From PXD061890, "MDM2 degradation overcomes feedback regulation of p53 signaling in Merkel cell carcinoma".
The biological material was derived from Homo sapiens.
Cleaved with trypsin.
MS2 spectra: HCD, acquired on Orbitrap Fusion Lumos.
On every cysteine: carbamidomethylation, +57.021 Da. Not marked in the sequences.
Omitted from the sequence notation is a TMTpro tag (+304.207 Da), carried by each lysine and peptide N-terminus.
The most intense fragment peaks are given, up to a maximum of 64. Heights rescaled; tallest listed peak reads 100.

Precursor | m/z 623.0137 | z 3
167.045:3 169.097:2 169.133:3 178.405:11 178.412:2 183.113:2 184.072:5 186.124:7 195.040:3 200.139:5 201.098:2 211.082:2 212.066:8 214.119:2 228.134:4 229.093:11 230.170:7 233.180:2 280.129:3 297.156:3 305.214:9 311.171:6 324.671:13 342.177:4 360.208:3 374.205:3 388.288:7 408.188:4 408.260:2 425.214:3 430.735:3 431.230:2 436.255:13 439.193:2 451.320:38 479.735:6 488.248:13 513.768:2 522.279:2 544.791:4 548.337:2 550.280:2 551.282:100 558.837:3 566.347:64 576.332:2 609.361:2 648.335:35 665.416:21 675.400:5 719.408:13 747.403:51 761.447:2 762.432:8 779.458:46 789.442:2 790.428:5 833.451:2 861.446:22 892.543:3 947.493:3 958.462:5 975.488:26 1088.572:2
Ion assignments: 186.124 = internal-VN-CO, 200.139 = internal-NI-CO, 201.098 = internal-NN-CO, 214.119 = internal-VN, 228.134 = internal-NI, 229.093 = internal-NN, 305.214 = tag ion, 311.171 = internal-PVN, 342.177 = internal-NNI, 408.260 = a1, 425.214 = internal-PVNN, 436.255 = b1, 451.320 = y1, 548.337 = y2-H2O, 551.282 = b2, 566.347 = y2, 648.335 = b3, 665.416 = y3, 719.408 = a4, 747.403 = b4, 761.447 = y4-H2O, 762.432 = y4-NH3, 779.458 = y4, 833.451 = a5, 861.446 = b5, 892.543 = y5, 947.493 = a6, 958.462 = b6-NH3, 975.488 = b6, 1088.572 = b7
Hits: {"MDPVNNINVDK": 0.99}
Mods: only the fixed ones
Molecular formula: C68[13C]14H137N17[15N]4O25S
Error: +1.4 ppm
Explained intensity: 78%
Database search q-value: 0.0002
Residues whose order the peaks leave open: none